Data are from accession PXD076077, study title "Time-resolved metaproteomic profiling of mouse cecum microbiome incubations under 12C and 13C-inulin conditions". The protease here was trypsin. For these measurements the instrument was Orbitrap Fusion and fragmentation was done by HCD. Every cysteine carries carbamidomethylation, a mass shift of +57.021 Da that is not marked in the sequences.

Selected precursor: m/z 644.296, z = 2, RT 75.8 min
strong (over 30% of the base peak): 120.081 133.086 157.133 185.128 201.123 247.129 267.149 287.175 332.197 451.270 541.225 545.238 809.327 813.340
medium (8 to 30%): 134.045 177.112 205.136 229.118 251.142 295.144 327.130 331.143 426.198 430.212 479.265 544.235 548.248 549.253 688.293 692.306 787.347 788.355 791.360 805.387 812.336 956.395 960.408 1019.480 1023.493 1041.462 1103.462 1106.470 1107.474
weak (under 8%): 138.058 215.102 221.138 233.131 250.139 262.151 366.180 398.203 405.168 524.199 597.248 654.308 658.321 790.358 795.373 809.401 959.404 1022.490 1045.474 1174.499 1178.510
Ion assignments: 120.081: imm. F | 134.045: y1+ | 157.133: a2+ | 185.128: b2+ | 229.118: y2-H2O+ | 247.129: y2+ | 267.149: internal-FF-CO | 295.144: internal-FF | 327.130: internal-PDN | 332.197: b3+ | 366.180: internal-AFF | 426.198: internal-PDNV | 451.270: a4+ | 479.265: b4+ | 597.248: y5+ | 788.355: b7-NH3+ | 805.387: b7+ | 809.327: y7+ | 956.395: y8+ | 1041.462: b9+ | 1103.462: y9+ | 1174.499: y10+
Interpretation: LAFFPDNVDLD, carrying a sodium ion in place of a proton (+21.982 Da) at an undetermined site
ID confidence: 90%
Measured neutral mass: 1286.577 Da